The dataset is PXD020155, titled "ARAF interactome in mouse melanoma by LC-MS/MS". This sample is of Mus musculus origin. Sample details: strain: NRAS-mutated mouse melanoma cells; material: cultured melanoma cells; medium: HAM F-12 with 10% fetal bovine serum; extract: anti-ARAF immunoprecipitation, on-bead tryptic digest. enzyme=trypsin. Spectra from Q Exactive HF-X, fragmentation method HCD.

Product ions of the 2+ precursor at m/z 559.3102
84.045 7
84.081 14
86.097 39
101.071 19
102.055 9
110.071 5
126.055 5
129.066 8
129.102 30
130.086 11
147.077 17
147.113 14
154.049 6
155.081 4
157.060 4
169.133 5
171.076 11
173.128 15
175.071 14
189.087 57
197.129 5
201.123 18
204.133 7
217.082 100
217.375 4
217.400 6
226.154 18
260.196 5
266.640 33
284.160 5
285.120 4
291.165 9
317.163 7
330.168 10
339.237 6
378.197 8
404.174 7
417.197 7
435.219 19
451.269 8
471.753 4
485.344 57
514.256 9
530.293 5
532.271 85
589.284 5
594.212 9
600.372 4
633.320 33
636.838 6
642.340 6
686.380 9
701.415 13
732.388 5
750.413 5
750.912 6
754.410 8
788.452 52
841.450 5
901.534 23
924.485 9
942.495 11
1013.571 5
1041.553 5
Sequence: SEISTDPKLK - almost certain
PTMs: none
Formula: C48H84N12O18
Mass error: +2.9 ppm
Matched intensity: 54%
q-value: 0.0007
Protein match: Serine/arginine repetitive matrix protein 2 (Srrm2, Q8BTI8)
Protein positions: 1084-1093
Species: Mus musculus
Fragment annotation: 147.113 y1 | 260.196 y2 | 485.344 y4 | 600.372 y5 | 701.415 y6 | 788.452 y7 | 901.534 y8 | 451.269 y8^2 | 217.082 b2 | 330.168 b3 | 417.197 b4 | 129.102 y1-18 | 130.086 y1-17 | 189.087 a2 | 173.128 internal IS-28 | 201.123 internal IS | 226.154 internal PK | 339.237 internal PKL | 84.045 immonium E-18 | 84.081 immonium K-17 | 86.097 immonium L/I | 102.055 immonium E
Probable second peptide in the scan: SSQVRPVSTVTPGSSGK (3+), giving 175.071 b2 | 204.133 y2 | 291.165 y3 | 378.197 y4 | 435.219 y5 | 532.271 y6 | 633.320 y7 | 732.388 y8 | 841.450 b8 | 942.495 b9